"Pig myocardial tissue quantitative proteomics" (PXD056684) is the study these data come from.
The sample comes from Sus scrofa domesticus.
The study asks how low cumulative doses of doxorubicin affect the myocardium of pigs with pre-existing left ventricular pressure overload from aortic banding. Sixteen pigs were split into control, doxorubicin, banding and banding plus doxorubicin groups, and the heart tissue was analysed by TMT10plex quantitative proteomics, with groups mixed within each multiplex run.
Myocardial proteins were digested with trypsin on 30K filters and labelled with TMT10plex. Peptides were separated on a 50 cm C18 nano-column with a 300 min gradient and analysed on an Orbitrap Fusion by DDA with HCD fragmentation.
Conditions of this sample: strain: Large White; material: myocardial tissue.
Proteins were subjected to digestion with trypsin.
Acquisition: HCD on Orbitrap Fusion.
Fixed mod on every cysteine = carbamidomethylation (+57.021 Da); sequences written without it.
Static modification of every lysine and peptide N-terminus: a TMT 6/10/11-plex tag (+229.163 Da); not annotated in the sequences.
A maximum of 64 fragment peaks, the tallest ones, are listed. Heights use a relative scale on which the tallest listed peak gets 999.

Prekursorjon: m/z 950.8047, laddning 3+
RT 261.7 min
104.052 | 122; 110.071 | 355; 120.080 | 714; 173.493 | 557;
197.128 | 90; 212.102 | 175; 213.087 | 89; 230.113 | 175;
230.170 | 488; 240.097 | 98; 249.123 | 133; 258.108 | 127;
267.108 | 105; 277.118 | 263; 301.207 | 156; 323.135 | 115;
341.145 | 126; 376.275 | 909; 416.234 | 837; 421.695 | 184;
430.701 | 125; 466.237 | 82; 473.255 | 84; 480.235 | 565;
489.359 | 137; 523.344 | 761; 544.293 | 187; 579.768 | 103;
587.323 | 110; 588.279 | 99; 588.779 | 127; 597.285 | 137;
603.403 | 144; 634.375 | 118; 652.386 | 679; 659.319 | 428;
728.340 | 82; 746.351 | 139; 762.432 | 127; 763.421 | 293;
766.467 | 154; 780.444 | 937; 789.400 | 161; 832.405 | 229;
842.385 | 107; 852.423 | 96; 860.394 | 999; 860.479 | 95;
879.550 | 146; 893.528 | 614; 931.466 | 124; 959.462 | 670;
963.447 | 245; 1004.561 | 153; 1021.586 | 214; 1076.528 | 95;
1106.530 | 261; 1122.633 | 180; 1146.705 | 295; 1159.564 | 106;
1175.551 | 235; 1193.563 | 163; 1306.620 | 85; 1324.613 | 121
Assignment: ADGAN(+0.98)SNVFSMFEQTQIQEFK
Assignment confidence: 0.99
Could also be: n/a
Theoretical neutral mass: 2849.3948 Da | Share of listed intensity explained: 71% | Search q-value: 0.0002 | Protein: MYL2 (MYL2, Q8MHY0) | Species: Sus scrofa | Observed mass: 2849.392 Da | Residues the ladder does not order: F12-Q14
Identified fragments: 104.052 immonium M, 120.080 immonium F, 212.102 internal QT-H2O, 230.113 internal QT, 230.170 intact tag, 240.097 internal EQ-H2O, 249.123 internal FE-CO, 258.108 internal EQ, 277.118 internal FE, 301.207 b1, 376.275 y1, 416.234 b2, 473.255 b3, 523.344 y2, 544.293 b4, 634.375 y3-H2O, 652.386 y3, 659.319 b5, 728.340 b6-H2O, 746.351 b6, 762.432 y4-H2O, 763.421 y4-NH3, 780.444 y4, 842.385 b7-H2O, 860.394 b7, 893.528 y5, 931.466 a8, 959.462 b8, 1004.561 y6-NH3, 1021.586 y6, 1106.530 b9, 1122.633 y7, 1175.551 b10-H2O, 1193.563 b10, 1324.613 b11